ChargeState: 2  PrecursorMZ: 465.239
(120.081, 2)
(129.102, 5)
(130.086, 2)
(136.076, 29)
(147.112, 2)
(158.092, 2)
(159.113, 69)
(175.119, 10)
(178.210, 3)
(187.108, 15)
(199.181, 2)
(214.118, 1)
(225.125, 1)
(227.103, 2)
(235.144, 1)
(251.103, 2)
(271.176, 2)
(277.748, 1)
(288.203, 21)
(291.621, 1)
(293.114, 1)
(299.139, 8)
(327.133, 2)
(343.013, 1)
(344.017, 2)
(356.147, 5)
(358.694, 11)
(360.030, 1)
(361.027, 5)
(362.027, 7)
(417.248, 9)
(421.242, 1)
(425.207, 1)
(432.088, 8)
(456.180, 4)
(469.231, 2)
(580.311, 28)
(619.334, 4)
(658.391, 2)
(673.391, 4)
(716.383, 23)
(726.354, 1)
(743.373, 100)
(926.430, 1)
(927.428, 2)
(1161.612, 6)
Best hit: SVYYELR
How sure: 98%
Elemental formula: C43H64N10O13 | Backbone bonds with an ion: 5 of 6 | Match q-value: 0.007 | From protein: NADH dehydrogenase [ubiquinone] 1 alpha subcomplex subunit 10, mitochondrial (LOC113494306, A0A7E5VJL3) | Protein positions: 207-213 | Order not shown by the fragments: S1-V2
Peaks accounted for: 136.076 [Imm-Y] | 158.092 [y(1)-NH3] | 159.113 [a(2)] | 175.119 [y(1)] | 187.108 [b(2)] | 271.176 [y(2)-NH3] | 288.203 [y(2)] | 293.114 [int(YE)] | 299.139 [int(YY-CO)] | 327.133 [int(YY)] | 417.248 [y(3)] | 456.180 [int(YYE)] | 580.311 [y(4)] | 743.373 [y(5)]

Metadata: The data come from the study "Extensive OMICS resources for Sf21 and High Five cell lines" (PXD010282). Species in the dataset: Spodoptera frugiperda and Trichoplusia ni. Sample details: strain: High Five; material: cells; extract: tryptic peptides, high pH reversed-phase prefractionated; method: MaxQuant Andromeda peak list, HCD FTMS. Digest: trypsin. These are deconvoluted peaks, so an ion of higher charge, the precursor included, can appear at its 1+ m/z.